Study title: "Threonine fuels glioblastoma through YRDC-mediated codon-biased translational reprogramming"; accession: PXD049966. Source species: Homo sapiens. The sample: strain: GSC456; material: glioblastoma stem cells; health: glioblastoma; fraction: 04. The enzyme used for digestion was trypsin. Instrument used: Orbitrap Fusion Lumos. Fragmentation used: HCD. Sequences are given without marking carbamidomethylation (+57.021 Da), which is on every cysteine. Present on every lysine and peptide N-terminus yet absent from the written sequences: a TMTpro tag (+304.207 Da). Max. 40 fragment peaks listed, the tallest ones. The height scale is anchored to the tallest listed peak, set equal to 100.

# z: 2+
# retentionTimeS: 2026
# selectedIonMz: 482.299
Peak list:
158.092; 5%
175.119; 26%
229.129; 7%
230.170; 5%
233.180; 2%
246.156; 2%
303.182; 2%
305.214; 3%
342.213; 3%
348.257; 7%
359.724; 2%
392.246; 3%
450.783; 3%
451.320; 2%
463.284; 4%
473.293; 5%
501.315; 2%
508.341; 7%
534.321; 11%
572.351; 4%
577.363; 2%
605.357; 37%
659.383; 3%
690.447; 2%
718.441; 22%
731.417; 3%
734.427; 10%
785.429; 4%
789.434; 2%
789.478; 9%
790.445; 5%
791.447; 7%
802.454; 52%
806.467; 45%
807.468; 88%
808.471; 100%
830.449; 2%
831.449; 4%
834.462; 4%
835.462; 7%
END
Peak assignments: y(1) +R (175.119), y(2) +A (246.156), y(5) +AAL (501.315), y(6) +A (572.351), b(1) +S (392.246), b(2) +A (463.284), b(3) +A (534.321), b(4) +A (605.357), b(5) +L (718.441), b(6) +A (789.478), y(1)-NH3 (158.092), y(2)-NH3 (229.129), y(3)-NH3 (342.213), a(4) (577.363), a(5) (690.447), precursor-H2O++ (473.293), tag ion (305.214)
Leading candidate: SAAALAR (prob. 0.99)
Modified residues: only the fixed ones; Calculated mass: 962.5834 Da; Share of listed intensity explained: 29%; Residues the ladder does not order: none